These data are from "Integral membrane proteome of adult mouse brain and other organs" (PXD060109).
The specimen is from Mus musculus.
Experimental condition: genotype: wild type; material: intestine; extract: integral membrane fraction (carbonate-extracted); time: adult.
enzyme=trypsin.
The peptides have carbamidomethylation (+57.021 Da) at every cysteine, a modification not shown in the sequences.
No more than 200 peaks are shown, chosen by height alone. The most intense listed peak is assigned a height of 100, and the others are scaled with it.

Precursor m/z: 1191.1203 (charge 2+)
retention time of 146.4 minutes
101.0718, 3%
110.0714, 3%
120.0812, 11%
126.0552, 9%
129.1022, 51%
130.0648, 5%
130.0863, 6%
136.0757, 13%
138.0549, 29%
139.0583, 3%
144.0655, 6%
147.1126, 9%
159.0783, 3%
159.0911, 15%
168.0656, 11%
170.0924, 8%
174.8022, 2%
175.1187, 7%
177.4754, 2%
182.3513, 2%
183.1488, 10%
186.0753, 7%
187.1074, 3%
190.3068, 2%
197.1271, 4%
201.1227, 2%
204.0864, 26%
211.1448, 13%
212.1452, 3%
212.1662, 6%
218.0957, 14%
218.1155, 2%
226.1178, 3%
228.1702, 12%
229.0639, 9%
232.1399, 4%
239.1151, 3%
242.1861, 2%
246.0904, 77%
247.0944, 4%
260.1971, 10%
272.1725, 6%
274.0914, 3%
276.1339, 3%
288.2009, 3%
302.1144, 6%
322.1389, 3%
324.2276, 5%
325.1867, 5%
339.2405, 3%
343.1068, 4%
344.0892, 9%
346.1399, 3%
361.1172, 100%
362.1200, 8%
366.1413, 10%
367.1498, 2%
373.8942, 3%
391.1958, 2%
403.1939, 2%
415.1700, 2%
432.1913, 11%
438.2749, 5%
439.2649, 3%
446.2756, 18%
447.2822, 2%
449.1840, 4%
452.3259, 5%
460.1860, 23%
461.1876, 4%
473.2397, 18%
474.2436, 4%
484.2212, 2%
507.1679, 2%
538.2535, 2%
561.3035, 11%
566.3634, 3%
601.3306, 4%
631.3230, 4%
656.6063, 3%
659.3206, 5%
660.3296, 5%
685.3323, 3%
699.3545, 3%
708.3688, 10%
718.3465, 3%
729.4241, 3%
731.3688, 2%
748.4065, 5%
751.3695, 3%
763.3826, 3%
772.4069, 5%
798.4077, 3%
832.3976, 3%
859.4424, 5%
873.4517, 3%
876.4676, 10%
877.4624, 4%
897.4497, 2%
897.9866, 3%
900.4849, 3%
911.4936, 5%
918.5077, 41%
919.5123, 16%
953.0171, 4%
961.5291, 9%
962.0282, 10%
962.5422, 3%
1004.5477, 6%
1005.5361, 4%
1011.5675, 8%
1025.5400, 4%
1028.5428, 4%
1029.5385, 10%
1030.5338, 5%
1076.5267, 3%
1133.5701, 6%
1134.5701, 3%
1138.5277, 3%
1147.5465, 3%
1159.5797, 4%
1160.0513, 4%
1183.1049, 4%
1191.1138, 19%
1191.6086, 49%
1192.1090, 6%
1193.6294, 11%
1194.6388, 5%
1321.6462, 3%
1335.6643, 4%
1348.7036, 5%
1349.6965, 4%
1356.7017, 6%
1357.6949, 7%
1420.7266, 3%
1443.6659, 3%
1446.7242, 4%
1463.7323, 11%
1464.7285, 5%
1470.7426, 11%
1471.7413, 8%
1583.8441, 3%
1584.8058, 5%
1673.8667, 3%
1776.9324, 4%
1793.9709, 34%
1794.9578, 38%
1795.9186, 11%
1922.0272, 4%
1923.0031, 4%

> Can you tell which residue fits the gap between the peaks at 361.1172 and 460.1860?
Gap 99.0688: valine (V), residue mass 99.0684.

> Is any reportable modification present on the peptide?
No reportable modification.

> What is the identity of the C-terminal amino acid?
Lysine (K)

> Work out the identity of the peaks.
y1 = 147.1126, y2 = 260.1971, y3 = 446.2756, y4 = 561.3035, y5 = 708.3688, y7 = 918.5077, y9 = 1193.6294, y10 = 1356.7017, y11 = 1470.7426, y12 = 1583.8441, y14 = 1793.9709, y15++ = 961.5291, b2 = 246.0904, b3 = 361.1172, b4 = 460.1860, b6 = 685.3323, b7 = 798.4077, b8 = 911.4936, b9 = 1025.5400, b11 = 1335.6643, b12 = 1463.7323, b14 = 1673.8667, y1-H2O = 129.1022, y1-NH3 = 130.0863, y2-H2O = 242.1861, y7-H2O = 900.4849, y8-H2O = 1028.5428, y8-NH3 = 1029.5385, y14-NH3 = 1776.9324, y15-NH3++ = 953.0171, b2-NH3 = 229.0639, b3-H2O = 343.1068, b3-NH3 = 344.0892, b12-NH3 = 1446.7242, a2 = 218.0957, a4 = 432.1913, precursor++ = 1191.1138, internal-PL-CO = 183.1488, internal-PL = 211.1448, internal-QP = 226.1178, internal-VK = 228.1702, internal-FQ = 276.1339, internal-DW = 302.1144, internal-PLL = 324.2276, internal-KPL = 339.2405, internal-MDV = 346.1399, internal-LNY = 391.1958, internal-FDW = 449.1840, internal-KPLL = 452.3259, internal-PLFD = 473.2397, internal-PLLNY = 601.3306, internal-PLFDW = 659.3206, internal-PLLNYF = 748.4065, internal-PLFDWL = 772.4069, Imm-Q = 101.0718, Imm-F = 120.0812, Imm-Y = 136.0757, Imm-W = 159.0911, b2 M+1 = 247.0944, b3 M+1 = 362.1200, y3 M+1 = 447.2822, b4 M+1 = 461.1876, internal-PLFD M+1 = 474.2436, y7 M+1 = 919.5123, y15++ M+1 = 962.0282, y8-NH3 M+1 = 1030.5338, precursor++ M+1 = 1191.6086, precursor++ M+2 = 1192.1090, y9 M+1 = 1194.6388, y10 M+1 = 1357.6949, b12 M+1 = 1464.7285, y11 M+1 = 1471.7413

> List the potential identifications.
NMDVKPLLNYFQPLFDWLK (prob. 99%)

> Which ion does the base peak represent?
The m/z 361.1172 peak is b3, meaning the first 3 residues (NMD), charge 1+.

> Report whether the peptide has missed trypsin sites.
Count: 0.

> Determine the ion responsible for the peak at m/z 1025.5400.
m/z 1025.5400, ion b9, the first 9 residues (NMDVKPLLN), charge 1+.